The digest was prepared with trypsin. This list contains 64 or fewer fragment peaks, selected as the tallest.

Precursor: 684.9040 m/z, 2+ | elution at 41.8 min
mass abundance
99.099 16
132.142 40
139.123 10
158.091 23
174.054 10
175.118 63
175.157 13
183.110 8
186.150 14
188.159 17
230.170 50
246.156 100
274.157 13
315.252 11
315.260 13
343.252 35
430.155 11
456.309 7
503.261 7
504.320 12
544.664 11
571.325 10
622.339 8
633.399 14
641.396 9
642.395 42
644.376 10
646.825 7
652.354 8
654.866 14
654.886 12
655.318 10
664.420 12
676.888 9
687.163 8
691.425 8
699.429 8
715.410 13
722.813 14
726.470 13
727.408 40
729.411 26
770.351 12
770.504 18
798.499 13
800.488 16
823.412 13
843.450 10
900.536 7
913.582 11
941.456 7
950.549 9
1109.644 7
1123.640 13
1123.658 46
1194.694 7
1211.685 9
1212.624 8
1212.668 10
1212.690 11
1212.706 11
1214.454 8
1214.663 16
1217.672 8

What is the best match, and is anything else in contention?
{"(tmt)-LLADGVLPN(deam)AR": "99%"}

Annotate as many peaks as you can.
246.156 is y2, 175.118 is y1, 230.170 is cleaved tag, 1123.658 is b9, 642.395 is b4, 727.408 is y7, 343.252 is b1, 158.091 is y1-NH3, 798.499 is b6, 315.260 is a1, 571.325 is y5, 699.429 is b5, 1194.694 is b10